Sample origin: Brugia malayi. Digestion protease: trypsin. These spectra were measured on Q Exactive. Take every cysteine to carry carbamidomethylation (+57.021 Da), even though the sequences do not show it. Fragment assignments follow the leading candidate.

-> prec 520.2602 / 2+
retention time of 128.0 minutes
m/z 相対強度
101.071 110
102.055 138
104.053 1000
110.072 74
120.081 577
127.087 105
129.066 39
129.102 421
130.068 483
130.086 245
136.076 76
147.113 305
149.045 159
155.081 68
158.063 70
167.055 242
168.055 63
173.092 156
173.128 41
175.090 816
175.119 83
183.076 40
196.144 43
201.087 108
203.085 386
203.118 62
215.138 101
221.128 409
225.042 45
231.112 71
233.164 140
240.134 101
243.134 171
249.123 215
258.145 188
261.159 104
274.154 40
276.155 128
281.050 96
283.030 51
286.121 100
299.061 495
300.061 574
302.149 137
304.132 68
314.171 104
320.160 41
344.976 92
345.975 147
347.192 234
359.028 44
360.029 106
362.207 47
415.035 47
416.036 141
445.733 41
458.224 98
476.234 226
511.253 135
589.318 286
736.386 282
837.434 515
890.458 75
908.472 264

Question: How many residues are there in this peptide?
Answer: It contains 9 residues.

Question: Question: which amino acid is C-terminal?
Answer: K, lysine.

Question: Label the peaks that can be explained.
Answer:
m/z 102.055: imm(E)
m/z 104.053: imm(M)
m/z 120.081: imm(F)
m/z 129.102: y1-H2O
m/z 130.086: y1-NH3
m/z 147.113: y1
m/z 155.081: internal-AT-H2O
m/z 173.092: internal-AT
m/z 175.090: a2
m/z 183.076: internal-EA-H2O
m/z 201.087: internal-EA
m/z 203.085: b2
m/z 215.138: internal-LE-CO
m/z 221.128: internal-TF-CO
m/z 231.112: internal-TF-H2O
m/z 233.164: internal-FL-CO
m/z 243.134: internal-LE
m/z 249.123: internal-TF
m/z 258.145: y2-H2O
m/z 261.159: internal-FL
m/z 276.155: y2
m/z 286.121: b3-H2O
m/z 302.149: internal-ATF-H2O
m/z 304.132: b3
m/z 314.171: internal-LEA
m/z 320.160: internal-ATF
m/z 347.192: y3
m/z 362.207: internal-TFL
m/z 445.733: y8-H2O++
m/z 458.224: y4-H2O
m/z 476.234: y4
m/z 511.253: parent-H2O++
m/z 589.318: y5
m/z 736.386: y6
m/z 837.434: y7
m/z 890.458: y8-H2O
m/z 908.472: y8

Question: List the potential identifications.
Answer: MATFLEAEK (prob. 0.99)

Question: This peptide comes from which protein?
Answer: Bm9285 (Bm9285, A0A1U7F3C2), residues 115 to 123.